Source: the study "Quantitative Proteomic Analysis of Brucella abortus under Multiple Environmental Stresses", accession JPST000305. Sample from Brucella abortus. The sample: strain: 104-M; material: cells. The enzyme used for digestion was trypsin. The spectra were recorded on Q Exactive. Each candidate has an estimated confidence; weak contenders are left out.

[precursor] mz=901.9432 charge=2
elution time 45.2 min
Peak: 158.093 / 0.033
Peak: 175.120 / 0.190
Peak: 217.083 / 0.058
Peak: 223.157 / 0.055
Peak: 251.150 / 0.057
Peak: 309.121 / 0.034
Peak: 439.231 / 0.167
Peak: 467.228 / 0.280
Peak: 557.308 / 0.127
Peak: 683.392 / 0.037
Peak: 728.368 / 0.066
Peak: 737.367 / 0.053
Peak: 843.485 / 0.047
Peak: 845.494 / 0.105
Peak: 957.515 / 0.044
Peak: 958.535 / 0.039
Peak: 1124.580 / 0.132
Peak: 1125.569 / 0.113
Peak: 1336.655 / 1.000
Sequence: SEIHPDYYQIPVADR [0.90]
Mods: none | Formula: C81H119N21O26 | Matched intensity: 82%
Fragment ions: 158.093 = y1-17, 175.120 = y1, 217.083 = b2, 223.157 = int(IH-28), 251.150 = int(IH), 439.231 = a4, 467.228 = b4, 557.308 = y5, 737.367 = y12^2, 1124.580 = y9, 1336.655 = y11